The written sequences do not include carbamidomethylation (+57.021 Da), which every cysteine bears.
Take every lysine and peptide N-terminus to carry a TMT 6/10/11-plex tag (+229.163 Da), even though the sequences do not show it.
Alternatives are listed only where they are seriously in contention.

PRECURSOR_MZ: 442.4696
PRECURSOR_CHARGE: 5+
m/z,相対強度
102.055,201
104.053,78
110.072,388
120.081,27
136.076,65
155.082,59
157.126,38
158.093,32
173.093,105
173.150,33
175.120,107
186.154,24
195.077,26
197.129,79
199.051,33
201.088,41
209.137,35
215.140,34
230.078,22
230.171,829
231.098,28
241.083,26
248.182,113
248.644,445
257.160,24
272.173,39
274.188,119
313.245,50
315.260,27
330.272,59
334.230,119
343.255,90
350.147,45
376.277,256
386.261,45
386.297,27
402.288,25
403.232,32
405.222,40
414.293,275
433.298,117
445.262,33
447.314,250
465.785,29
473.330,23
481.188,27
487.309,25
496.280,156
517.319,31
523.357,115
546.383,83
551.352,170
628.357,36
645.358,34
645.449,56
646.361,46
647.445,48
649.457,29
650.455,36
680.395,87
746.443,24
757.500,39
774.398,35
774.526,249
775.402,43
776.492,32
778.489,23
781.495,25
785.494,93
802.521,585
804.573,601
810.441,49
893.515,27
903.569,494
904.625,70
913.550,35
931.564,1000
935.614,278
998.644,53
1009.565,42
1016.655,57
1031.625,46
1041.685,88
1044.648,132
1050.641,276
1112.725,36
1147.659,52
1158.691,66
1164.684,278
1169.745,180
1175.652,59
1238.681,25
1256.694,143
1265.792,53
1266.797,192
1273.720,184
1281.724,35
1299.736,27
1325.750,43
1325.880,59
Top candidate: SQKEINDMKAK
Est. probability: 99%
Elemental formula: C85[13C]16H174N20[15N]4O27S | Calculated mass: 2207.3119 Da | Share of listed intensity explained: 55% | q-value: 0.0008 | Protein's organism: Homo sapiens | Neutral mass: 2207.312 Da
Matched peaks:
- 102.055: Imm-E
- 104.053: Imm-M
- 230.078: int ND
- 230.171: intact tag
- 376.277: y1
- 445.262: b2
- 447.314: y2
- 487.309: int KE
- 628.357: b7-H2O^2+
- 774.526: a3
- 785.494: b3-NH3
- 802.521: b3
- 804.573: y3
- 903.569: a4
- 913.550: b4-H2O
- 931.564: b4
- 935.614: y4
- 1016.655: a5
- 1044.648: b5
- 1050.641: y5
- 1147.659: y6-NH3
- 1158.691: b6
- 1164.684: y6
- 1256.694: b7-NH3
- 1273.720: b7

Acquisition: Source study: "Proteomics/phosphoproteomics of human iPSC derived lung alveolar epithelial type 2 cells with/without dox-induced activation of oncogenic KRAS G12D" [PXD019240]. This sample is of Homo sapiens origin. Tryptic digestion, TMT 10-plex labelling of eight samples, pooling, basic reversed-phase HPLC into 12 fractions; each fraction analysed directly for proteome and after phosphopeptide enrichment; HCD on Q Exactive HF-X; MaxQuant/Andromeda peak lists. The proteins underwent trypsin digestion. The mass spectrometer was Q Exactive HF-X. Note that fragments of known charge are reported as if singly charged.